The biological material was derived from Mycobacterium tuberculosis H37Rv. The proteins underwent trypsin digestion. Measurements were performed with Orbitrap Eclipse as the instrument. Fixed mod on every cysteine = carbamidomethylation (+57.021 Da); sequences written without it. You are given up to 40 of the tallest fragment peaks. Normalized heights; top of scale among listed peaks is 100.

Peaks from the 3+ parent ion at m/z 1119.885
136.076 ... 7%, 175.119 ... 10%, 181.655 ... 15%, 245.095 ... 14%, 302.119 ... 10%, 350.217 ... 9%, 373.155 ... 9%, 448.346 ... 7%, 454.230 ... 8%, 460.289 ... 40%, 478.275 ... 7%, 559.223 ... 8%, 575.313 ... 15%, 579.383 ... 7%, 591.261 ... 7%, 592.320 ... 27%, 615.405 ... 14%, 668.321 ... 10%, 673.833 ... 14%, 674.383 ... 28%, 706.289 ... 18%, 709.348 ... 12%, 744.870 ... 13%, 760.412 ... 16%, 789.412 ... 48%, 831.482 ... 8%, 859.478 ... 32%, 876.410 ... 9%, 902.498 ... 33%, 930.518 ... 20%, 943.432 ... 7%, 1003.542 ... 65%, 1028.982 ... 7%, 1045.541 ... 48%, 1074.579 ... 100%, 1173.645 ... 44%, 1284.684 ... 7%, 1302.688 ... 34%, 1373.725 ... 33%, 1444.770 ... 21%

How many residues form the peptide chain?
32 residues in total.

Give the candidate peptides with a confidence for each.
VLHQNPAVADPM(+15.99)GAAFDYAAEVATIDVDALTR
How sure: 99%

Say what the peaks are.
1074.579 [y10]; 1003.542 [y9]; 789.412 [y7]; 1045.541 [b10]; 1173.645 [y11]; 460.289 [y4]; 1302.688 [y12]; 1373.725 [y13]; 902.498 [y8]; 859.478 [b8]; 674.383 [y6]; 592.320 [b5]; 1444.770 [y14]; 930.518 [b9]; 760.412 [b7]; 575.313 [y5]; 245.095 [int. PM(+15.99)]; 673.833 [b13++]; 744.870 [b15++]; 709.348 [b14++]; 175.119 [y1]; 302.119 [int. PM(+15.99)G]; 373.155 [int. PM(+15.99)GA]; 350.217 [b3]; 454.230 [int. PAVAD]; 831.482 [a8]; 591.261 [int. PM(+15.99)GAAF]; 1284.684 [y12-H2O]; 136.076 [imm Y]; 478.275 [b4]

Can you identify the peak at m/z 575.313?
The peak at m/z 575.313 is assigned to y5, which represents the last 5 residues (DALTR), charge 1+.